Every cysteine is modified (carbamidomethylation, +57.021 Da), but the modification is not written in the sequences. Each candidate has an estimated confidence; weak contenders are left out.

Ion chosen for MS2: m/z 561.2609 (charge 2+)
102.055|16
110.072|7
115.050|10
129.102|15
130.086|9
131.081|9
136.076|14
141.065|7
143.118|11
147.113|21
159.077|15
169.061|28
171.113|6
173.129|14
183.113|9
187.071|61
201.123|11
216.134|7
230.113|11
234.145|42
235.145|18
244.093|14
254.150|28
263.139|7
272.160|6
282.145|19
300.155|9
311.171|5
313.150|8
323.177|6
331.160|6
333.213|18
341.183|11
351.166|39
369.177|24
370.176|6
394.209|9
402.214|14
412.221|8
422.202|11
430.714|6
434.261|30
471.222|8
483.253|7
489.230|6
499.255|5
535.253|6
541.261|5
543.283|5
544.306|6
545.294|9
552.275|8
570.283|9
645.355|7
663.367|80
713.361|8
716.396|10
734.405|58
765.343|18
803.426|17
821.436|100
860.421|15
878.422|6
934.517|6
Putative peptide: GGELTEEQMK - moderate
Precursor neutral mass: 1120.507 Da
Fragment ions:
ion	m/z
y1 +K	147.113
y4 +EQM	535.253
y6 +TE	765.343
y7 +L	878.422
b2 +GG	115.050
b3 +E	244.093
y1-H2O	129.102
y1-NH3	130.086
y7-H2O	860.421
y7-H2O++	430.714
immonium E	102.055

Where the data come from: The protein sample was treated with trypsin for digestion. The fragments were produced by HCD.